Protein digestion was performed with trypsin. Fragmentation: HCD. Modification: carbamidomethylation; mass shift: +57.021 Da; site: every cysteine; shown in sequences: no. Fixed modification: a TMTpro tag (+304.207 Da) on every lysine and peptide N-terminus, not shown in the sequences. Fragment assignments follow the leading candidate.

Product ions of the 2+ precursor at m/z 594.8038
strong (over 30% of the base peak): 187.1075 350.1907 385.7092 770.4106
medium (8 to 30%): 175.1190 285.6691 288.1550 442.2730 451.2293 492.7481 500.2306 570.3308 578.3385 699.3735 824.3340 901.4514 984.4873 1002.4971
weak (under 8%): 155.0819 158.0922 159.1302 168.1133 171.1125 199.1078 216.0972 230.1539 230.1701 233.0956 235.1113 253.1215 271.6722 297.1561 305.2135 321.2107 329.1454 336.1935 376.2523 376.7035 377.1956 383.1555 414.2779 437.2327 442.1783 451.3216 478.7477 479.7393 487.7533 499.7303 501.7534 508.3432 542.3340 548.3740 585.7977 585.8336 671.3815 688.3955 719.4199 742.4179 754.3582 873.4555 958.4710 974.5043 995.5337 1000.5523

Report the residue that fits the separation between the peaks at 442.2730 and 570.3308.
The gap comes to 128.0578. The residue that fits is glutamine (Q), residue mass 128.0586.

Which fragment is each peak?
[(187.11, "y(2)"), (385.71, "b(4)^2+"), (770.41, "b(4)"), (442.27, "b(1)"), (984.49, "b(6)-H2O"), (901.45, "b(5)"), (492.75, "b(6)-H2O^2+"), (1002.50, "b(6)"), (699.37, "b(3)"), (288.16, "y(3)"), (570.33, "b(2)"), (451.23, "b(5)^2+"), (414.28, "a(1)"), (974.50, "a(6)"), (585.80, "precursor-H2O^2+"), (873.46, "a(5)"), (199.11, "int TP"), (501.75, "b(6)^2+"), (329.15, "int QEA"), (377.20, "b(4)-NH3^2+"), (376.70, "b(4)-H2O^2+"), (305.21, "cleaved tag"), (742.42, "a(4)"), (542.33, "a(2)"), (671.38, "a(3)"), (233.10, "int MT"), (171.11, "int TP-CO")]

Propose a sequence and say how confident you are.
HQEAMTPA (0.98)

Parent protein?
Large ribosomal subunit protein mL38 (Mrpl38, Q8K2M0), residues 307 to 314.

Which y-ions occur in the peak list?
y2 and y3.